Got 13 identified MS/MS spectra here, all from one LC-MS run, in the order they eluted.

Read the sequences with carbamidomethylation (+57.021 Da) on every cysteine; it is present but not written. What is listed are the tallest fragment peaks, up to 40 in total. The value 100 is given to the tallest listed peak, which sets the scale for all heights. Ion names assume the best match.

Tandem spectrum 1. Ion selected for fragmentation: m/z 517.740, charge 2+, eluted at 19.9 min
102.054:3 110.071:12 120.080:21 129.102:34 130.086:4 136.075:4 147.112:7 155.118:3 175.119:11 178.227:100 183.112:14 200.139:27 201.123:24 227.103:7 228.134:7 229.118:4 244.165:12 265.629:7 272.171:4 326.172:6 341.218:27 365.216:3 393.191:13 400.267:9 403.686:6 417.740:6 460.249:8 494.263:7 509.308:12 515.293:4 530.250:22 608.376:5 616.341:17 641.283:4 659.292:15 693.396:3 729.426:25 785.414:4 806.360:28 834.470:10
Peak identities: a1 102.054 | immonium H 110.071 | immonium F 120.080 | y1 175.119 | a2 201.123 | b2 229.118 | y4++ 265.629 | y3 393.191 | y6++ 403.686 | y4 530.250 | y5-H2O 641.283 | y5 659.292 | y6 806.360
Possible identities:
#1 EVFEHSMR | secure
Likely interfering peptide: KAPEVPAPPK (2+, m/z 517.31): y1 147.112 | b2 200.139 | y2 244.165 | y3 341.218 | y5 509.308 | y6 608.376 | b7 693.396 | y8 834.470

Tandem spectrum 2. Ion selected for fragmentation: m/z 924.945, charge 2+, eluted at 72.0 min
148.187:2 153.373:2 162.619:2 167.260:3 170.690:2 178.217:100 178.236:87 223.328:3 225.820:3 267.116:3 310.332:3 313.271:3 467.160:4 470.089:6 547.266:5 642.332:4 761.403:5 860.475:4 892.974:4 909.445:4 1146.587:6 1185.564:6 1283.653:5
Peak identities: b4 467.160 | y5 547.266 | y12++ 642.332 | y7 761.403 | y8 860.475 | y11 1146.587 | y12 1283.653
Possible identities:
#1 DGFM[Oxidation]VHASQVTLGDVEK | probable

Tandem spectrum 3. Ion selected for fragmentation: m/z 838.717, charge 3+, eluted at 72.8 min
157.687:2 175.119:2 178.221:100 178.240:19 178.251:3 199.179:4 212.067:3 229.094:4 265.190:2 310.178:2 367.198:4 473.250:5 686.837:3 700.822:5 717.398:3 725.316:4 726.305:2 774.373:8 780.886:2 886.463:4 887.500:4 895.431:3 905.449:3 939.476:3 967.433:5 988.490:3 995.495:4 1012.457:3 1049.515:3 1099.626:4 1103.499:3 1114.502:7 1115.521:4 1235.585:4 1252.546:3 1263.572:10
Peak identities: y2 310.178 | y3 367.198 | b4 473.250 | b13++ 700.822 | y6 725.316 | b16++ 895.431 | y8 967.433 | y18-H2O++ 1012.457 | y9 1114.502 | a12 1235.585 | b12 1263.572
Possible identities:
#1 RTSQPFGMTAGEHFELNEDGYK | probable

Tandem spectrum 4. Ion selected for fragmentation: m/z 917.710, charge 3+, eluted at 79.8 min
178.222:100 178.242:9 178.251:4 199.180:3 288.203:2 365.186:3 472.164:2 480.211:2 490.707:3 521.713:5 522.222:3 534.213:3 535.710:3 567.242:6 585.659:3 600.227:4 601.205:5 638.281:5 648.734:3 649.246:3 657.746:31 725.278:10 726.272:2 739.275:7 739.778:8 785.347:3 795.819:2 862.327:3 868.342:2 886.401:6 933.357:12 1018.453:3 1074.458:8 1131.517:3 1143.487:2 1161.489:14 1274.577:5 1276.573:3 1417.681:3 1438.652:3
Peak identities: y3 365.186 | b4 472.164 | y4 480.211 | b9++ 535.710 | y5 567.242 | b10++ 600.227 | b5 601.205 | y6 638.281 | b11-H2O++ 648.734 | b11++ 657.746 | b12++ 739.275 | b12++ iso1 739.778 | y7 785.347 | b13++ 795.819 | b7 862.327 | y8 886.401 | b8 933.357 | y10 1074.458 | y11-H2O 1143.487 | y11 1161.489 | y12 1274.577
Possible identities:
#1 SCSHEFNAHEDYISGMTFASDSMK | secure

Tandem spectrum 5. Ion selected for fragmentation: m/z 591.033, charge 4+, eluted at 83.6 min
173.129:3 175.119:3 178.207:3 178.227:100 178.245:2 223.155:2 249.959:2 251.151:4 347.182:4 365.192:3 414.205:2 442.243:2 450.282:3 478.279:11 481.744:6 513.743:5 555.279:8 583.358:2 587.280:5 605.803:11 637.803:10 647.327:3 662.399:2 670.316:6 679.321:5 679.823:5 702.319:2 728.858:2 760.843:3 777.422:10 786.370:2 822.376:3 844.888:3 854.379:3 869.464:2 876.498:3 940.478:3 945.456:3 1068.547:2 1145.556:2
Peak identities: y1 175.119 | a2 223.155 | b2 251.151 | b3-H2O 347.182 | b3 365.192 | y4-CH4SO 442.243 | a4 450.282 | b4 478.279 | y9-CH4SO++ 481.744 | y9++ 513.743 | y10-CH4SO++ 555.279 | y10++ 587.280 | y11-CH4SO++ 605.803 | y11++ 637.803 | b6 662.399 | y12-H2O++ 702.319 | b7 777.422 | b8 940.478
Possible identities:
#1 HLNLIADYM[Oxidation]TFSGGYRPM[Oxidation]SR | secure

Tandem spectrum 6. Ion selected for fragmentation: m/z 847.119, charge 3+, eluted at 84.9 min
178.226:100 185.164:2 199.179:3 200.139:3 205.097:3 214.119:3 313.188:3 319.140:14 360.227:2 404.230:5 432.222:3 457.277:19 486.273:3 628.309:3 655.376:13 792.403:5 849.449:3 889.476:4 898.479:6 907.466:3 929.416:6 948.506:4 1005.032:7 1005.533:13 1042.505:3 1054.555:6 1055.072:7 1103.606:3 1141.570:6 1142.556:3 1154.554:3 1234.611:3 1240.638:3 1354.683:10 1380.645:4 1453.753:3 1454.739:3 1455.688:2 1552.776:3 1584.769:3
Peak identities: b2 205.097 | GVG internal 214.119 | VNV internal 313.188 | b3 319.140 | y4 360.227 | a4 404.230 | b4 432.222 | y5 457.277 | b6-NH3 628.309 | y7 655.376 | y15++ 792.403 | y17-H2O++ 889.476 | y17++ 898.479 | y9 907.466 | y19++ 1005.032 | y19++ iso1 1005.533 | y20++ 1054.555
Possible identities:
#1 FGNLVNVVIPRPNPDHDPTPGVGK | probable

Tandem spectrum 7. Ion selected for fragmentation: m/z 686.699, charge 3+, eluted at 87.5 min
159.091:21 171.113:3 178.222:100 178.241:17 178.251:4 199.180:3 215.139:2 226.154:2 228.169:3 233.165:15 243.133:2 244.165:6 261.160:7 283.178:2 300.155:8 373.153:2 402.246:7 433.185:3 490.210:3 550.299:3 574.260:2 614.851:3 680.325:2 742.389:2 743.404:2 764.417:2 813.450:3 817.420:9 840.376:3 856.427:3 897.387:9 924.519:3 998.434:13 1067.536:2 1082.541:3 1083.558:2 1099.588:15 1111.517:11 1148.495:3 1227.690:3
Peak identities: immonium W 159.091 | y2-H2O 226.154 | y2 244.165 | KPG internal 283.178 | GLE internal 300.155 | b3 433.185 | b4 490.210 | y10++ 550.299 | PQAYN internal 574.260 | y15++ 813.450 | y7 817.420 | y10 1099.588 | y11 1227.690
Possible identities:
#1 [Acetyl]-GFWGLEVKPGKPQAYNPK | probable
Likely interfering peptide: FILTGCYDGLGR (2+, m/z 686.34): b2 261.160 | y4 402.246 | y8 897.387 | y9 998.434 | y10 1111.517

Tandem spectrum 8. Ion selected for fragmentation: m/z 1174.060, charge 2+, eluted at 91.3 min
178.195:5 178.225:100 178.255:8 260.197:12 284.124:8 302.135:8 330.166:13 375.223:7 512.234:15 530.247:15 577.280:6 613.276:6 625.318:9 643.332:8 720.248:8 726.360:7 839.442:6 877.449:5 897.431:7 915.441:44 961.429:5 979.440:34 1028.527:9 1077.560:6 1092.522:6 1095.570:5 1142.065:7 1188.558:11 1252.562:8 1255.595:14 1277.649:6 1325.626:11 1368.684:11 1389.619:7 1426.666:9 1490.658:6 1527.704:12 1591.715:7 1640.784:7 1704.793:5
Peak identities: y2 260.197 | b3-H2O 284.124 | b3 302.135 | TLD internal 330.166 | y3 375.223 | b5-H2O 512.234 | b5 530.247 | y5 577.280 | b6-H2O 625.318 | b6 643.332 | b8-H2O 839.442 | y9-CH4SO 915.441 | y9-H2O 961.429 | y9 979.440 | y10-CH4SO 1028.527 | b10-H2O 1077.560 | y10 1092.522 | b10 1095.570 | precursor-CH4SO++ 1142.065 | y11-CH4SO 1188.558 | y11 1252.562 | b11 1255.595 | b12 1368.684 | y12 1389.619 | y13-CH4SO 1426.666 | y13 1490.658 | y14-CH4SO 1527.704 | y14 1591.715 | y15-CH4SO 1640.784 | y15 1704.793
Possible identities:
#1 EATLDILTTHCIPSAM[Oxidation]SDDLK | secure

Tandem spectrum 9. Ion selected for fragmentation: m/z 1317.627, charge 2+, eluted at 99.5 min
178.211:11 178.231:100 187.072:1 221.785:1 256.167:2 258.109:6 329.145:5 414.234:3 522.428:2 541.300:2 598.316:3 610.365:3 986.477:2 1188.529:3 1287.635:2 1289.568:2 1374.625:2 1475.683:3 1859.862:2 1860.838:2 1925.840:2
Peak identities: b2 187.072 | b3 258.109 | b6 541.300 | b7 598.316 | y6 610.365 | y9 986.477 | y11 1188.529 | y12 1287.635 | y13 1374.625 | y14 1475.683 | y18-CH4SO 1859.862
Possible identities:
#1 GEAIAVGIAEM[Oxidation]TTSVMATCDHGVVAK | probable

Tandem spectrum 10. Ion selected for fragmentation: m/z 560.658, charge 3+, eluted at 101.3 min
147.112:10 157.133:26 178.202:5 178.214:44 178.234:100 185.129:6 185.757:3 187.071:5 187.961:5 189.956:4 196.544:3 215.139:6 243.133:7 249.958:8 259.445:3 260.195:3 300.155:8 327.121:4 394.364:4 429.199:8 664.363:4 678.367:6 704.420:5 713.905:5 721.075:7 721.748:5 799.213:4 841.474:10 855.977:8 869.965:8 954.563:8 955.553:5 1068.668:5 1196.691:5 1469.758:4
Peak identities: y1 147.112 | a2 157.133 | b2 185.129 | y2 260.195 | LGE internal 300.155 | GEIE internal 429.199 | y6 704.420 | y7 841.474 | y8 954.563 | y10 1196.691
Possible identities:
#1 ALGEIEILHTETLLK | secure

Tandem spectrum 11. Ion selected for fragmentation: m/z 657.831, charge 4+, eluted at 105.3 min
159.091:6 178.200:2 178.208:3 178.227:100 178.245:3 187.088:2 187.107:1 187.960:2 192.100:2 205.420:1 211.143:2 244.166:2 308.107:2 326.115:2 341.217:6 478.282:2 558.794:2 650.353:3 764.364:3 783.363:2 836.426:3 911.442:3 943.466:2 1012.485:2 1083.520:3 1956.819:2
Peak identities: immonium W 159.091 | y2 244.166 | y3 341.217 | y4 478.282 | b6 650.353 | y8 764.364 | y15-NH3++ 783.363 | b7 836.426 | y9 911.442 | y10 1012.485 | y11 1083.520
Possible identities:
#1 SSKYIAWPLQGWQATFGGGDHPPK | probable

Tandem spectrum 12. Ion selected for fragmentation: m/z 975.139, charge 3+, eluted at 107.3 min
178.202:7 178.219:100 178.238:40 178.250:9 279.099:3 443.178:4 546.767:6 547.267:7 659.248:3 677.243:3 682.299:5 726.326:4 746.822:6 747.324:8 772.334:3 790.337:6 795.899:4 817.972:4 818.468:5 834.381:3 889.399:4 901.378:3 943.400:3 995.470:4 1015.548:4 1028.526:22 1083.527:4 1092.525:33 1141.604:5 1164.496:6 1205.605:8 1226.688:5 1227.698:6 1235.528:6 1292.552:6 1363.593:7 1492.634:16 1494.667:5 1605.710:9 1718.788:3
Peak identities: b2 279.099 | PSEE internal 443.178 | y10++ 546.767 | y10++ iso1 547.267 | PSEESM[Oxidation] internal 677.243 | b13++ 682.299 | b14++ 746.822 | b14++ iso1 747.324 | b7 834.381 | y9 995.470 | y10-CH4SO 1028.526 | y10 1092.525 | y11-CH4SO 1141.604 | b10 1164.496 | y11 1205.605 | b11 1235.528 | b12 1292.552 | b13 1363.593 | b14 1492.634 | b15 1605.710 | b16 1718.788
Possible identities:
#1 YDLASFHSQDAGAELIIPSEESM[Oxidation]IVGK | probable

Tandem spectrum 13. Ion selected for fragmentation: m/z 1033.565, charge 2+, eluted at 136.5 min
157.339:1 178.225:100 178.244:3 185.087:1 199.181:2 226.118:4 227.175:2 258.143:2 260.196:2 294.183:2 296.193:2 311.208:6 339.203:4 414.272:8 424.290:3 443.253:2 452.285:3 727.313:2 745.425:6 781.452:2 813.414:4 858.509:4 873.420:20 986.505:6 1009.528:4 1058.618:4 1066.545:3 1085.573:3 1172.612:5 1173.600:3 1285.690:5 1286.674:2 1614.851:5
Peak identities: b3 226.118 | y2-NH3 258.143 | a4 311.208 | b4 339.203 | a5 424.290 | LISE internal 443.253 | b5 452.285 | PNSHYQ internal 727.313 | b8 781.452 | y7 873.420 | y8 986.505 | y9 1085.573 | y10 1172.612 | y11 1285.690 | y14 1614.851
Possible identities:
#1 GPALISELLSVIPNSHYQK | probable

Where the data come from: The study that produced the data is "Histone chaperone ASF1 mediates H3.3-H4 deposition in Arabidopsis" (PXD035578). The sample under study is from Arabidopsis thaliana. Conditions of this sample: strain: Col-0; method: IP-MS, 140 min gradient, Orbitrap. Proteolysis: trypsin. The method of fragmentation was HCD.